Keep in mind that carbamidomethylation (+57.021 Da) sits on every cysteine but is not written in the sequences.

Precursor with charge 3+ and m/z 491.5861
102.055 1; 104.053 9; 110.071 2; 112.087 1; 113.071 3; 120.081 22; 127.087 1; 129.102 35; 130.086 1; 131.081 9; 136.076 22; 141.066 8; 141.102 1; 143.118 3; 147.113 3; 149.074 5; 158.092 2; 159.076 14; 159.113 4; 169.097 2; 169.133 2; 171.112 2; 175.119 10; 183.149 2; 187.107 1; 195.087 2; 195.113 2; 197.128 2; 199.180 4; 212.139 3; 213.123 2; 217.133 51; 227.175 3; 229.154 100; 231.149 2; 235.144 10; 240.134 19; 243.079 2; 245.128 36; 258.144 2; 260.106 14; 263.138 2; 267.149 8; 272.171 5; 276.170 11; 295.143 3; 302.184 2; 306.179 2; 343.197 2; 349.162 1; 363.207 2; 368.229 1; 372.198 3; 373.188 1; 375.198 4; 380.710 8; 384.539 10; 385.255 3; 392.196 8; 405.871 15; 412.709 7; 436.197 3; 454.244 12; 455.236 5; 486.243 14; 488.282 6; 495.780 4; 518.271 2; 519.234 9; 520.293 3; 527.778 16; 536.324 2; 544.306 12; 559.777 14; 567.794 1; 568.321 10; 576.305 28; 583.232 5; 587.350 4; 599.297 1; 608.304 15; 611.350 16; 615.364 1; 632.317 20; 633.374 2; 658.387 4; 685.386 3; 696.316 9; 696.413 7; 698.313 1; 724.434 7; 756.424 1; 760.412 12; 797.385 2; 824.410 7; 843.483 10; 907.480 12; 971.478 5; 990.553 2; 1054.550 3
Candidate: ASVPFFKLM[+15.9949]NM[+15.9949]R, probability 99%
Chemical formula: C66H105N17O17S2 | Mass error: +3.3 ppm | Explained intensity: 40% | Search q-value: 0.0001 | Protein match: short-chain-enoyl-CoA hydratase (crt, C7G753) | Protein positions: 93-104 | Protein's organism: Roseburia intestinalis | Neutral mass: 1471.736 Da | Order taken from the database: A1-S2
Fragment annotation: {"104.053": "Imm-M", "112.087": "Imm-R-NH3", "120.081": "Imm-F", "131.081": "a2", "141.066": "b2-H2O", "158.092": "y1-NH3", "159.076": "b2", "175.119": "y1", "240.134": "b3-H2O", "258.144": "b3", "372.198": "y3-CH4SO", "380.710": "y6-CH4SO++", "392.196": "int(PFF)", "405.871": "y9+++", "412.709": "y6++", "436.197": "y3", "454.244": "y7-CH4SO++", "486.243": "y7++", "519.234": "y4-CH4SO", "520.293": "int(PFFK)", "527.778": "y8-CH4SO++", "536.324": "int(FFKL)", "559.777": "y8++", "576.305": "b10++", "583.232": "y4", "608.304": "y9++", "632.317": "y5-CH4SO", "633.374": "int(PFFKL)", "696.316": "y5", "760.412": "y6-CH4SO", "824.410": "y6", "907.480": "y7-CH4SO", "971.478": "y7", "1054.550": "y8-CH4SO"}

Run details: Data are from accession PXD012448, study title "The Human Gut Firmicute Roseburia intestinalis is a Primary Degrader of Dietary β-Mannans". Material from Roseburia intestinalis L1-82 was analysed. Recorded for this sample: strain: L1-82; genome: PRJNA30005; medium: YCFA with 0.5% glucose; time: mid-exponential phase. Digestion of the proteins employed trypsin. Instrument and fragmentation method: Q Exactive, HCD.